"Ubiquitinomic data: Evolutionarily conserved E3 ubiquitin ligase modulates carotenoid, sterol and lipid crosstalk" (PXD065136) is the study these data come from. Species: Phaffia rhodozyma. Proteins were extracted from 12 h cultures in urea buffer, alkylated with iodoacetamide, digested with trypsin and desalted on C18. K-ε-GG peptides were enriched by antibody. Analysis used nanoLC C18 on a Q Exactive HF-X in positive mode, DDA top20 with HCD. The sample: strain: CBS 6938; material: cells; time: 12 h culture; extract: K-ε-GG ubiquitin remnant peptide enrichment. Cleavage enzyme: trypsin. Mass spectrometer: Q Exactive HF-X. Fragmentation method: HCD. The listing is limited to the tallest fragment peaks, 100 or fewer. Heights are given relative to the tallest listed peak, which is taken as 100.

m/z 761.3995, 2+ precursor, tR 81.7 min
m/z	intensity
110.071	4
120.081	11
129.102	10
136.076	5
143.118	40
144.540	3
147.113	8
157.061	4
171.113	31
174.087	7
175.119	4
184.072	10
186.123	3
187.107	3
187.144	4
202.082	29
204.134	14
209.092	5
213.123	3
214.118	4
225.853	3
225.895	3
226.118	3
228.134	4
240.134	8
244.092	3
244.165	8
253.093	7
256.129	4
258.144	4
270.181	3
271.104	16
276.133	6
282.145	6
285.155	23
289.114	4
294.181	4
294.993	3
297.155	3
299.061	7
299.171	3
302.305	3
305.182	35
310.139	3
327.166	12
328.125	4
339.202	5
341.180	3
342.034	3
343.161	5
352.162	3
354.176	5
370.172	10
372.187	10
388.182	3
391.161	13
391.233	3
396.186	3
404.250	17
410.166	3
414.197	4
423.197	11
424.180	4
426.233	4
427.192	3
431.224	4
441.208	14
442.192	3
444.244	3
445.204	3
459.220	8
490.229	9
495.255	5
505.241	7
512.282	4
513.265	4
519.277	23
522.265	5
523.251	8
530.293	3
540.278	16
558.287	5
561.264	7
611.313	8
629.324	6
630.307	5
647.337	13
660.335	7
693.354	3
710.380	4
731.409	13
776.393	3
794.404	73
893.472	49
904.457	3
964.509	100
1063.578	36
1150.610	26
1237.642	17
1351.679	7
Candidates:
1. GINSSVAVFQDVTGK (very high)
PTMs: none | Elemental formula: C66H108N18O23 | Theoretical neutral mass: 1520.7835 Da | Protein match: Ketol-acid reductoisomerase, mitochondrial (A0A0F7SK34) | Residues: 214-228 | Precursor neutral mass: 1520.784 Da
Peak assignments: imm. F at 120.081 | y1-H2O at 129.102 | a2 at 143.118 | y1 at 147.113 | b2 at 171.113 | int NS-CO at 174.087 | int NS-H2O at 184.072 | y2-H2O at 186.123 | y2-NH3 at 187.107 | int NS at 202.082 | y2 at 204.134 | int IN at 228.134 | int SVA-H2O at 240.134 | int QD at 244.092 | int SVA at 258.144 | int VAV at 270.181 | int NSS-H2O at 271.104 | int FQ at 276.133 | b3 at 285.155 | int NSS at 289.114 | y3 at 305.182 | int QDV at 343.161 | b4-H2O at 354.176 | b4 at 372.187 | int NSSV at 388.182 | int FQD at 391.161 | y4 at 404.250 | a5 at 431.224 | b5-H2O at 441.208 | b5-NH3 at 442.192 | b5 at 459.220 | int VFQD at 490.229 | y5 at 519.277 | a6 at 530.293 | b6-H2O at 540.278 | b6 at 558.287 | b7-H2O at 611.313 | b7 at 629.324 | y6-NH3 at 630.307 | y6 at 647.337 | b8-H2O at 710.380 | y7-H2O at 776.393 | y7 at 794.404 | y8 at 893.472 | y9 at 964.509 | y10 at 1063.578 | y11 at 1150.610 | y12 at 1237.642 | y13 at 1351.679